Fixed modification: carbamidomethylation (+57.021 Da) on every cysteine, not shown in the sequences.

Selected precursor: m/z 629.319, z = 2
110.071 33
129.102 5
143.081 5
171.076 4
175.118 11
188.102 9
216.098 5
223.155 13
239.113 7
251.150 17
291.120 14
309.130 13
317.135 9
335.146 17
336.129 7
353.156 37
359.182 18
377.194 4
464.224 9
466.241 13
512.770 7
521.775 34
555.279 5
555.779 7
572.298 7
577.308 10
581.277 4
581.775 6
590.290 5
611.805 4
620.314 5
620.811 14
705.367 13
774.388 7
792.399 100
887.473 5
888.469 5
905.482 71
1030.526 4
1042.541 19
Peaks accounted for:
H immonium: 110.071
y1: 175.118
a2: 188.102
b2: 216.098
int(HL-CO): 223.155
int(TH): 239.113
int(HL): 251.150
b3-H2O: 335.146
b3-NH3: 336.129
b3: 353.156
y2-H2O: 359.182
y2: 377.194
y3: 464.224
b4: 466.241
y8-H2O^2+: 512.770
y8^2+: 521.775
y9^2+: 572.298
y4: 577.308
precursor-H2O^2+: 620.314
precursor-NH3^2+: 620.811
y5: 705.367
y6-H2O: 774.388
y6: 792.399
y7-H2O: 887.473
y7-H2O isotope: 888.469
y7: 905.482
y8: 1042.541
Candidate sequences:
* NTHLSQLSW(+15.99)R (confidence 0.90)
Mods: oxidation on W9
Molecular formula: C54H84N18O17
Share of listed intensity explained: 85%
Observed mass: 1256.623 Da
Residues whose order the peaks leave open: none

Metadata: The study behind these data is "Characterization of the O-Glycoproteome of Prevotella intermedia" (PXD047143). The sample was obtained from Prevotella intermedia ATCC 25611 = DSM 20706. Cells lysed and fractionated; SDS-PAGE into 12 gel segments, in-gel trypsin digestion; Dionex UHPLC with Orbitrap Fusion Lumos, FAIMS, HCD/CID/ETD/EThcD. Recorded for this sample: strain: ATCC 25611. Proteins were subjected to digestion with trypsin. Tandem mass spectra were obtained on Orbitrap Fusion Lumos.